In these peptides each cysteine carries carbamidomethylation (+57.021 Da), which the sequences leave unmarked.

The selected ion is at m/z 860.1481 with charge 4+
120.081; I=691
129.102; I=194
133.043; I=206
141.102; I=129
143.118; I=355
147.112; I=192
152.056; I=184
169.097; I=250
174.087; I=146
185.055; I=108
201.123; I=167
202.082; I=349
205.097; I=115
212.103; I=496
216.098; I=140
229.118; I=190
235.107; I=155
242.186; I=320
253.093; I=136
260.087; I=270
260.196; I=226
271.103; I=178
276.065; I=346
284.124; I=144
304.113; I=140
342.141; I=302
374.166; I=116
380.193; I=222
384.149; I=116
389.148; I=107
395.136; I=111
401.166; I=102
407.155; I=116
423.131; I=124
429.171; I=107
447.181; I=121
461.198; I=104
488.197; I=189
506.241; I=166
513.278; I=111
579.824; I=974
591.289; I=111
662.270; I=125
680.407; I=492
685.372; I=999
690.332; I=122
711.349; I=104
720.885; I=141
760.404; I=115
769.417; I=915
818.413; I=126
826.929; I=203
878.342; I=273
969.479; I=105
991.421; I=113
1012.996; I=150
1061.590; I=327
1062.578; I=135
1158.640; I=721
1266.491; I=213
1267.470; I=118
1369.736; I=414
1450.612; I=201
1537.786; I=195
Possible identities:
1. NSSASQSTDLCDFSGDLDPAPNPPHFPSHVIK (high)
Formula: C148H221N41O52S | Matched intensity: 84% | Cleavages seen: 16 of 31 | Source protein: Serine-protein kinase ATM (ATM, Q13315) | Species: Homo sapiens | Measured neutral mass: 3436.563 Da | Order taken from the database: N1-S2, S3-S5, Q6-S7, T8-D9, C11-D12, S14-L17, P21-N22, P24-F26, P27-V30
Peak assignments: y1 at 147.11, y2 at 260.20, y6 at 680.41, y9 at 1061.59, y10 at 1158.64, y10++ at 579.82, y12 at 1369.74, y12++ at 685.37, y13++ at 720.89, y14++ at 769.42, y14+++ at 513.28, y15++ at 826.93, y19++ at 1013.00, b2 at 202.08, b5 at 447.18, b7 at 662.27, b9 at 878.34, b10 at 991.42, b12 at 1266.49, y1-H2O at 129.10, y2-H2O at 242.19, y14-H2O++ at 760.40, y15-NH3++ at 818.41, b2-NH3 at 185.06, b3-H2O at 271.10, b4-H2O at 342.14, b5-H2O at 429.17, a2 at 174.09, internal PA-CO at 141.10, internal PA at 169.10, internal DL-CO at 201.12, internal PN at 212.10, internal SQ at 216.10, internal DL at 229.12, internal FS at 235.11, internal SGD at 260.09, internal CD at 276.07, internal DPA at 284.12, internal STD at 304.11, internal SASQ at 374.17, internal PAPN at 380.19, internal DLC at 389.15, internal GDLD at 401.17, internal DFSG at 407.16, internal CDF at 423.13, internal PNPPHF at 690.33, Imm-F at 120.08, Imm-C(cam) at 133.04

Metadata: Sample organism: Homo sapiens. Recorded for this sample: clinical group: histologically normal; time: adult; material: B cells; extract: basic reversed-phase peptide fractionation; method: basic reversed-phase fractionation, LTQ Orbitrap Elite; fraction: 09. Precursors were fragmented using HCD.